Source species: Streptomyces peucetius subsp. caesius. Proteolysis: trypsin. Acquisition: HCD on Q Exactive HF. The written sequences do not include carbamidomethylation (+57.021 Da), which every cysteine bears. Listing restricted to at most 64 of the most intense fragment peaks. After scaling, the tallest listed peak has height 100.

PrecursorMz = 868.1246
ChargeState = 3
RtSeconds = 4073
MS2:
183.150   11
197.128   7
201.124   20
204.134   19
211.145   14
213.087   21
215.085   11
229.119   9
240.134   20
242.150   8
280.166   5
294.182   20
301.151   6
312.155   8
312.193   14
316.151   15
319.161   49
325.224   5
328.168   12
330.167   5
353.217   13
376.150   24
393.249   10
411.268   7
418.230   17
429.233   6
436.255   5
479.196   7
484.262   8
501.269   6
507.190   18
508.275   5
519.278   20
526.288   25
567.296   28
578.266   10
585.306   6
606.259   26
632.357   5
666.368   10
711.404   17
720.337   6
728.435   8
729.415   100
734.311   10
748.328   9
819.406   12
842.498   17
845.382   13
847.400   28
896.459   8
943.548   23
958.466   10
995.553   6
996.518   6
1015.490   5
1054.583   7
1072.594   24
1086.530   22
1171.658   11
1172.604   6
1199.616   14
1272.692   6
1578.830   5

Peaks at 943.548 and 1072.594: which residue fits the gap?
Subtraction gives 129.046, which matches the residue mass of glutamate (E) (129.043).

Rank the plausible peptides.
AGLPDYMVPAALMTVETLPLTVN(+0.98)GK
Match confidence: 0.99
Runners-up: -

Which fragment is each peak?
729.415 -> y7+ | 319.161 -> y3+ | 847.400 -> b8+ | 606.259 -> int(PDYMV) | 526.288 -> int(PLTVN(+0.98)) | 376.150 -> int(PDY) | 1072.594 -> y10+ | 943.548 -> y9+ | 1086.530 -> b11+ | 213.087 -> int(PD) | 294.182 -> int(TLP-H2O) | 201.124 -> int(TV) | 519.278 -> y5+ | 240.134 -> int(PAA) | 204.134 -> y2+ | 507.190 -> int(PDYM) | 711.404 -> y7-H2O+ | 418.230 -> y4+ | 842.498 -> y8+ | 316.151 -> int(TVN(+0.98)) | 1199.616 -> b12+ | 211.145 -> int(LP) | 312.193 -> int(TLP) | 353.217 -> int(PAAL) | 819.406 -> a8+ | 328.168 -> int(MVP) | 183.150 -> int(LP-CO) | 1171.658 -> y11+ | 748.328 -> b7+ | 229.119 -> int(VE) | 484.262 -> int(PAALM) | 312.155 -> int(TVE-H2O) | 242.150 -> b3+ | 1054.583 -> y10-H2O+ | 197.128 -> int(VP) | 501.269 -> y5-H2O+ | 301.151 -> y3-H2O+ | 585.306 -> int(PAALMT) | 720.337 -> a7+ | 1172.604 -> y22-NH3++ | 429.233 -> int(LTVN(+0.98)) | 1015.490 -> b10+ | 330.167 -> int(TVE) | 632.357 -> y6+

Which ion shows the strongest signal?
m/z 729.415 is identified as y7+, representing the last 7 residues (PLTVNGK), charge 1+.

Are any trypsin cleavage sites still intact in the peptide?
There are none.